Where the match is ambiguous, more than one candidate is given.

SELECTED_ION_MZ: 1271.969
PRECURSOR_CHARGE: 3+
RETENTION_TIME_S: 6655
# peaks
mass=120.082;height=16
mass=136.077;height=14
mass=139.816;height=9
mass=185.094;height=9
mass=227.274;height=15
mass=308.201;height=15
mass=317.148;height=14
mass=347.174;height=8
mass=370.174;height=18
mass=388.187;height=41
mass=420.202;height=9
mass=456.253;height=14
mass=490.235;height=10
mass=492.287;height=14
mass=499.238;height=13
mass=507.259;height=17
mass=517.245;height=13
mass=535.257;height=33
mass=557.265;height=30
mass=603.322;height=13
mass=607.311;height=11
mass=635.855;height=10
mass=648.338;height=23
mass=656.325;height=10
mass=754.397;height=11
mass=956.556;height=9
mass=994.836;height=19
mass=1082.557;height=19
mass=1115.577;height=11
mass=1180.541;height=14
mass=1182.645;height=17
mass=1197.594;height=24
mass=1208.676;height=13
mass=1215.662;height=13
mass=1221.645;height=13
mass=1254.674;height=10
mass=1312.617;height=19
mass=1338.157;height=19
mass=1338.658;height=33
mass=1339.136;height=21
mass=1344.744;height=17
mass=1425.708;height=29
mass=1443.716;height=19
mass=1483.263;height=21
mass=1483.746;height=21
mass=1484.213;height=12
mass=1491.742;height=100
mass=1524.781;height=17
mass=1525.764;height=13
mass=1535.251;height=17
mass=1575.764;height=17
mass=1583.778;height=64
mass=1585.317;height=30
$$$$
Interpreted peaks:
y26^2 1491.742
y28^2 1583.778
b4 388.187
y23^2 isotope 1338.658
b5 535.257
y4 557.265
y12 1425.708
y10 1197.594
b6 648.338
y26-NH3^2 1483.263
y11 1312.617
y9 1082.557
y23^2 1338.157
b4-H2O 370.174
y27^2 1535.251
a5 507.259
y13 1524.781
imm F 120.082
internal-PPL 308.201
internal-PSPPL 492.287
imm Y 136.077
b3 317.148
y10-NH3 1180.541
b5-H2O 517.245
internal-PPLPSD 607.311
y5 656.325
internal-PS 185.094
y3 420.202
internal-QAF 347.174
Leading candidate: STQAFLPSPPLPSDMLTYTELVLDDQGQLVHMNR
Probability correct: 90%
Next best: -
Mods: none
Elemental formula: C168H265N43O54S2
Matched intensity: 66%
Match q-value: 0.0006
Protein: Acetyl-CoA carboxylase 1 (ACACA, Q13085)
Species: Homo sapiens
Stretches of unproven order: S1-Q3, P9-L11, P12-L21, Q26-L29, M32-R34

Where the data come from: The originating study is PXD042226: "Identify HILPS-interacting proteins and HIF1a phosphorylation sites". The sample was taken from Homo sapiens. Recorded for this sample: material: RNA pull-down eluate; treatment: bait: biotinylated antisense HILPS RNA (control). For digestion, trypsin was used. Setup: Q Exactive, HCD.